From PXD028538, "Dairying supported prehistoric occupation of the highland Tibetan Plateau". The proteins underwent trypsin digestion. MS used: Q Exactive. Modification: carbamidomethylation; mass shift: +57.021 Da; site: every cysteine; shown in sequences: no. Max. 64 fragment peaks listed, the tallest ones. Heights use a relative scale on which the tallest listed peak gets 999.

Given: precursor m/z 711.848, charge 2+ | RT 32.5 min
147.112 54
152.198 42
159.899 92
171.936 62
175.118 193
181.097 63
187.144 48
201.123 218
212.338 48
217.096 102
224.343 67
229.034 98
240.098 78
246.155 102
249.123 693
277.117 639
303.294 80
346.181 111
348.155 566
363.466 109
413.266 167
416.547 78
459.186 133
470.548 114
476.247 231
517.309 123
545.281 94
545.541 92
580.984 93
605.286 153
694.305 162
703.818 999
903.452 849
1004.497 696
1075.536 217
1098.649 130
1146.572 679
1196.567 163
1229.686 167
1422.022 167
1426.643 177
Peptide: FQ[Deamidated]AATGQLEQ[Deamidated]TAR [confident, 98%]
Modified residues: deamidation on Q2 and deamidation on Q10 | Formula: C60H95N17O23 | Monoisotopic mass: 1421.6787 Da | Intensity explained: 55% | Cleavages seen: 8 of 12
Marked peaks:
y_1	175.118
y_2	246.155
y_4	476.247
y_5	605.286
y_8	903.452
y_9	1004.497
y_10	1075.536
y_11	1146.572
b_2	277.117
b_3	348.155
a_2	249.123